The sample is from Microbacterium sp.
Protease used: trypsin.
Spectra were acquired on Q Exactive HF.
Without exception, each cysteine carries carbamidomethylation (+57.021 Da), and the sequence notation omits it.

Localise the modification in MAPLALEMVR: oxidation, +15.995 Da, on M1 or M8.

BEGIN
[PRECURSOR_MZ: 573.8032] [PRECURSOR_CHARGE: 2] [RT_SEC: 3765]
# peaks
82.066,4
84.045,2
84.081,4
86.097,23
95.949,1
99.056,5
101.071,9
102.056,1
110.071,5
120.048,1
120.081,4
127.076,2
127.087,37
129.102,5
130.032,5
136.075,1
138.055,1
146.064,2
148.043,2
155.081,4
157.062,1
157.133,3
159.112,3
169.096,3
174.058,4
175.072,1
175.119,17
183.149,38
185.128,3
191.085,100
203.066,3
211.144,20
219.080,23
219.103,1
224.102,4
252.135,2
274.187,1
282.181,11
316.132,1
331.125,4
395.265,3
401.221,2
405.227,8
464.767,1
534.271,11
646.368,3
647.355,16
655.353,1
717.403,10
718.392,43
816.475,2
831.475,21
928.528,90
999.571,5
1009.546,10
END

With the modification on M1 there is a fit to b2+ at 219.080, y6+ at 718.392 and y8+ at 928.528; with it on M8 there is not. Position of the modification: M1. Written out: M(ox)APLALEMVR.

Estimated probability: 0.95
Labelled peaks: y1+ 175.119; y2+ 274.187; y3+ 405.227; y4+ 534.271; y5+ 647.355; y6+ 718.392; y7+ 831.475; y8+ 928.528; y8++ 464.767; y9+ 999.571; b2+ 219.080; b3+ 316.132; b2-CH4SO+ 155.081; b3-CH4SO+ 252.135; a1+ 120.048; a2+ 191.085; internal-LA-CO 157.133; internal-AP 169.096; internal-PL-CO 183.149; internal-LA 185.128; internal-PL 211.144; internal-APL 282.181; internal-PLAL 395.265; imm E-H2O 84.045; imm L/I 86.097; imm E 102.056